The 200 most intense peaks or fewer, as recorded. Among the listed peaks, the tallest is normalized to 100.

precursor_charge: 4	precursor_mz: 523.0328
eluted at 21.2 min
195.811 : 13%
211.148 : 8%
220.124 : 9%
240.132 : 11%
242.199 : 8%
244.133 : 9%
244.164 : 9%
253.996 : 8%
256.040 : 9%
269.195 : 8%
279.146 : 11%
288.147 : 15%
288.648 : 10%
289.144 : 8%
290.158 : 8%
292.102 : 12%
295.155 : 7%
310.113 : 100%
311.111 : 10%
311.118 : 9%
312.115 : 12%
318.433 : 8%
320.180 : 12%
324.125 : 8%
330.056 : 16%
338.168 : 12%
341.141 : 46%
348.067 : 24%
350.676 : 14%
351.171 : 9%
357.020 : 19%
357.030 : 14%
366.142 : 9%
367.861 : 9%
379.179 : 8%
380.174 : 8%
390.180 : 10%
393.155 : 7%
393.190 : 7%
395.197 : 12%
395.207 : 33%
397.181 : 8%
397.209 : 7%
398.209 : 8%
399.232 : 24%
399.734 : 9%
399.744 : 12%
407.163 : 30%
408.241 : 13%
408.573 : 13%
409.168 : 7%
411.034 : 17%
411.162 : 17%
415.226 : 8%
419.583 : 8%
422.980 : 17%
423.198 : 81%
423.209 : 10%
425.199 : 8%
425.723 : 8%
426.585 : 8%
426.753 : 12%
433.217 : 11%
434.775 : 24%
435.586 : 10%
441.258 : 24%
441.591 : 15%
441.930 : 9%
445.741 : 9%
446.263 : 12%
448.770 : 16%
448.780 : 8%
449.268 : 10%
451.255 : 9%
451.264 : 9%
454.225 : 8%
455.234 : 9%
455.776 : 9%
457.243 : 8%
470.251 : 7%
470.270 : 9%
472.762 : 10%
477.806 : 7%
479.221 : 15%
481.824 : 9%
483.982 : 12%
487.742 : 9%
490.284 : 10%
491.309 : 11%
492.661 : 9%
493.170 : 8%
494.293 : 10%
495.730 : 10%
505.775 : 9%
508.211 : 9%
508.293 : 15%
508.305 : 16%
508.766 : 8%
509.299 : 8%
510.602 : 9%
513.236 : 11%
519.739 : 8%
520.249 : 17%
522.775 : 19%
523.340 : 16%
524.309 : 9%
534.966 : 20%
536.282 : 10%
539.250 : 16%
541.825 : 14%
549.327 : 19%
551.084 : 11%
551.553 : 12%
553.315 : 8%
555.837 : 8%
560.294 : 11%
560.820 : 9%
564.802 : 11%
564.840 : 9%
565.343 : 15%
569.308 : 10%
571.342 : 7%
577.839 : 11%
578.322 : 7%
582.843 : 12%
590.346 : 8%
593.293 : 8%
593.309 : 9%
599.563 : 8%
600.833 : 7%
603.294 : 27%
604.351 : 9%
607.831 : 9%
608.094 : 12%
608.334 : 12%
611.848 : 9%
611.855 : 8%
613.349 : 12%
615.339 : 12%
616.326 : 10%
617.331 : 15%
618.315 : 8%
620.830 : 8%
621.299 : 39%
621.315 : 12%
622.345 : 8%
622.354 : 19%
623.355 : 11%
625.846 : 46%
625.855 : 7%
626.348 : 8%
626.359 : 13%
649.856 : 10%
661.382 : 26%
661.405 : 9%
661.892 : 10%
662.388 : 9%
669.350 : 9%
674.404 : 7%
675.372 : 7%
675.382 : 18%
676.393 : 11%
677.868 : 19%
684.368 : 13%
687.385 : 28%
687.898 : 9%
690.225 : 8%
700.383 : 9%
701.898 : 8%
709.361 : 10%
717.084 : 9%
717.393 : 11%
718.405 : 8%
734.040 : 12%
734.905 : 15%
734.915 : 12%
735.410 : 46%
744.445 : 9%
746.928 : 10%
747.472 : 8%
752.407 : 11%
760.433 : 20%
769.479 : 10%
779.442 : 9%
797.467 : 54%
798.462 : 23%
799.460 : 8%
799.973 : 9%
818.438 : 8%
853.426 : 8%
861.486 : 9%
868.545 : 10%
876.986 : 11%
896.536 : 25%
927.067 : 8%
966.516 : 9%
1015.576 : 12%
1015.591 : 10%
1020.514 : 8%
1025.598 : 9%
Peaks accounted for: 1015.59 = y9 | 508.29 = y9++ | 564.84 = y10++ | 622.35 = y11++ | 734.91 = y13++ | 490.28 = y13+++ | 310.11 = b3 | 423.20 = b4 | 520.25 = b5 | 621.30 = b6 | 451.26 = y8-NH3++ | 555.84 = y10-H2O++ | 613.35 = y11-H2O++ | 677.87 = y12-NH3++ | 292.10 = b3-H2O | 603.29 = b6-H2O | 350.68 = b7-H2O++ | 311.12 = b3 isotope
Potential peptides:
- GDHIPTPQDLPQRKSSLVT, 0.90
Chemical formula: C90H149N27O30
Theoretical neutral mass: 2088.0964 Da
Mass error: +2.7 ppm
Explained intensity: 16%
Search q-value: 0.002
Protein match: Alpha-endosulfine (Ensa, P60840)
Precursor neutral mass: 2088.102 Da

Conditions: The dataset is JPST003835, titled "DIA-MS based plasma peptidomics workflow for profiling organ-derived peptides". Material from Mus musculus was analysed. Recorded for this sample: material: kidney; extract: endogenous peptide extract. Sample preparation did not include digestion with a protease. MS instrument: timsTOF HT.